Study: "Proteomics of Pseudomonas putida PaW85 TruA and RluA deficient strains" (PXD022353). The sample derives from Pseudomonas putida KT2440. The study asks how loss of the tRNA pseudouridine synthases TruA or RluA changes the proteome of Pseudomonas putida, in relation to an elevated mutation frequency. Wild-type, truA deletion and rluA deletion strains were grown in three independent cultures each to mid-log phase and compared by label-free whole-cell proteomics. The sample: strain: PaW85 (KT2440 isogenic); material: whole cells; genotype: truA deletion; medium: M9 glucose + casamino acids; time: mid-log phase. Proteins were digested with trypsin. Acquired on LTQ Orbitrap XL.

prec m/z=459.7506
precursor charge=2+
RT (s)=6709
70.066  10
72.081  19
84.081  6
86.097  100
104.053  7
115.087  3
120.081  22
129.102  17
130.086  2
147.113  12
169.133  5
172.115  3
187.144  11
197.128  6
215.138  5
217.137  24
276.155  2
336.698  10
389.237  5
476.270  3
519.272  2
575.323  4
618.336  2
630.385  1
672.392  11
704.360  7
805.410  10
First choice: LTEWLEK (prob. 99%)
Mods: none | Calculated mass: 917.4858 Da | Explained intensity: 60% | Protein: Protein PilH (pilH, Q88D37) | Position in protein: 17-23 | Species: Pseudomonas putida | Precursor neutral mass: 917.487 Da | Order not fixed by the main ion series: none
Assignments: y1 = 147.113; y2 = 276.155; y3 = 389.237; y4 = 575.323; y5 = 704.360; y6 = 805.410; b2 = 215.138; y1-H2O = 129.102; y1-NH3 = 130.086; b2-H2O = 197.128; a2 = 187.144; K-NH3 immonium = 84.081; L/I immonium = 86.097